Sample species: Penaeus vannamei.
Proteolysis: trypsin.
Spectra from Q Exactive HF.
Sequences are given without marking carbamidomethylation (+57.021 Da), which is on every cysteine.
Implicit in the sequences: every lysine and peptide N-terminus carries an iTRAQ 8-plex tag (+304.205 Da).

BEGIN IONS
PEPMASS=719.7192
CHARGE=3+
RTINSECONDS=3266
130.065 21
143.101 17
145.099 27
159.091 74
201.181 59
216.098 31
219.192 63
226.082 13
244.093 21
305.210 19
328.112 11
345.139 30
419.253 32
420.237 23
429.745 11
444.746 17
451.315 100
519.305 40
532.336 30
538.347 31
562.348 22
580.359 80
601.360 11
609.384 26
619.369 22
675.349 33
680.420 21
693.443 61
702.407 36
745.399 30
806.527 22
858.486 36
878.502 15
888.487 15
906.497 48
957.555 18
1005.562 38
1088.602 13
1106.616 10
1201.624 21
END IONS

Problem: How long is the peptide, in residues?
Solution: A total of 14 residues.

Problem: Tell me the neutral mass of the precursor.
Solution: That works out to 2156.136 Da: (m/z − 1.00728) × 3.

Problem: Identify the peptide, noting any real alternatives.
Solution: DVPELVEDFEAASK - near certain, 99%

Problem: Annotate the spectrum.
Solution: whole tag at 305.210; b1 at 420.237; y1 at 451.315; b2 at 519.305; y2 at 538.347; y3 at 609.384; y4 at 680.420; b4 at 745.399; b5 at 858.486; b6 at 957.555; b8 at 1201.624

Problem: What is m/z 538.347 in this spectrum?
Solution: The ion observed at m/z 538.347 is y2. It represents the last 2 residues (SK), charge 1+.